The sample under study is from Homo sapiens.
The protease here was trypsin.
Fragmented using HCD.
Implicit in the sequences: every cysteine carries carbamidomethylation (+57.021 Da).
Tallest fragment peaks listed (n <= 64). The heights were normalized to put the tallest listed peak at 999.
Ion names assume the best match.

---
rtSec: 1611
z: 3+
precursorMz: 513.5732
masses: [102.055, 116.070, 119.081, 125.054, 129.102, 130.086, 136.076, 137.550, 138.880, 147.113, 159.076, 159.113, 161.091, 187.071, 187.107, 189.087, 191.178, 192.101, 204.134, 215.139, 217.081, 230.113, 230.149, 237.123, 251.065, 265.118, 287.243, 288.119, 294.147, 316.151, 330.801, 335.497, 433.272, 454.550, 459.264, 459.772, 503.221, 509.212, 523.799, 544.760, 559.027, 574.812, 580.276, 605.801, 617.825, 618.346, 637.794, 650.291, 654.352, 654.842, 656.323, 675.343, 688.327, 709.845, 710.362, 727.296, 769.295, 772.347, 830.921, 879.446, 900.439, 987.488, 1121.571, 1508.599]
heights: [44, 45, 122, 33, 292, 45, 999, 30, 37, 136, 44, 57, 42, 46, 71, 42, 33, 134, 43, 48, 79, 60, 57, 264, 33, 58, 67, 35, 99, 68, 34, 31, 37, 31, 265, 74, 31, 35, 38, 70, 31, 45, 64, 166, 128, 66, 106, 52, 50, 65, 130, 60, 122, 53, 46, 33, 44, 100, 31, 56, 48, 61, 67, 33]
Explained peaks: 147.113 y1+ | 294.147 y2+ | 772.347 y6+ | 900.439 y7+ | 987.488 y8+ | 544.760 y9++ | 580.276 y10++ | 637.794 y11++ | 688.327 y12++ | 265.118 b2+ | 129.102 y1-H2O+ | 130.086 y1-NH3+ | 230.149 y2-CH4SO+ | 605.801 y11-CH4SO++ | 656.323 y12-CH4SO++ | 237.123 a2+ | 288.119 internal TDA | 102.055 E immonium | 136.076 Y immonium
Ranking:
  YTDATSKYESVM(+15.99)K | confident
PTMs: oxidation on M12
Elemental formula: C66H103N15O25S
Mass error: +0.5 ppm
Protein's organism: Homo sapiens
Precursor neutral mass: 1537.698 Da